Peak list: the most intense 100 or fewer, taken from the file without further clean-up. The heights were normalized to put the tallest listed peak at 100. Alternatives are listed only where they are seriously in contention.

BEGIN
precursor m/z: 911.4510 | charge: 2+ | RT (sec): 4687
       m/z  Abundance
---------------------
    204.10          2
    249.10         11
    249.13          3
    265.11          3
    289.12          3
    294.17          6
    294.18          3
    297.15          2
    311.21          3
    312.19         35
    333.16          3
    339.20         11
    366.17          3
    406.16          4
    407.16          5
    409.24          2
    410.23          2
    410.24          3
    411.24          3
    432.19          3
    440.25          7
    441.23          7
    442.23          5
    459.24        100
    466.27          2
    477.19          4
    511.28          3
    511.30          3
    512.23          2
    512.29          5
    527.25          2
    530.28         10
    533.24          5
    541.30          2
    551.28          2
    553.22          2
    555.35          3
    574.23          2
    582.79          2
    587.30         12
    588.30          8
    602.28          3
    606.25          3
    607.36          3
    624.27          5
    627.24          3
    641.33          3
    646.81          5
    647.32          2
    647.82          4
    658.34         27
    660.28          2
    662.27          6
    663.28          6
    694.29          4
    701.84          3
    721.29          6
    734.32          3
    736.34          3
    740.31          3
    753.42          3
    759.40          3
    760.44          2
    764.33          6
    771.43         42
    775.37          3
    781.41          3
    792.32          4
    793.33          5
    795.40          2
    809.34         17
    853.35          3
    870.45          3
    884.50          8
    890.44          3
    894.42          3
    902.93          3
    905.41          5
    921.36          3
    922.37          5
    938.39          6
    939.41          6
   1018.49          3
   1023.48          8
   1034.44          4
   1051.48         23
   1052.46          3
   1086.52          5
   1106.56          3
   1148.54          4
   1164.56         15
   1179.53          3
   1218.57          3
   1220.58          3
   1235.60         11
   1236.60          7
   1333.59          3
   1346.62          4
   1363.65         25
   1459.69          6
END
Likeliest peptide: FEEFANAEILAGAPITE (confidence 99%)
Bonds covered: 11 of 16 | Protein: Phosphoenolpyruvate carboxykinase (ATP) (pckA, A5FK68) | Location: 518-534 | Species: Flavobacterium johnsoniae | Observed mass: 1820.887 Da
Peak annotations: y2 +TE 249.10 | y4 +PI 459.24 | y5 +A 530.28 | y6 +G 587.30 | y7 +A 658.34 | y8 +L 771.43 | y9 +I 884.50 | b3 +FEE 406.16 | b4 +F 553.22 | b5 +A 624.27 | b7 +NA 809.34 | b8 +E 938.39 | b9 +I 1051.48 | b10 +L 1164.56 | b11 +A 1235.60 | b13 +GA 1363.65 | y4-H2O 441.23 | y8-H2O 753.42 | b5-H2O 606.25 | b6-NH3 721.29 | b7-NH3 792.32 | b8-NH3 921.36 | b9-NH3 1034.44 | b11-NH3 1218.57 | b13-NH3 1346.62 | a2 249.13 | a9 1023.48 | p-NH3 2+ 902.93 | internal-PIT 312.19 | internal-EEFA 477.19 | y6 13C 588.30 | b11 13C 1236.60

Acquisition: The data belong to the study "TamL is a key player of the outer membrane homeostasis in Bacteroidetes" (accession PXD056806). Organism: Flavobacterium johnsoniae. Digest: trypsin. Instrument: timsTOF Pro.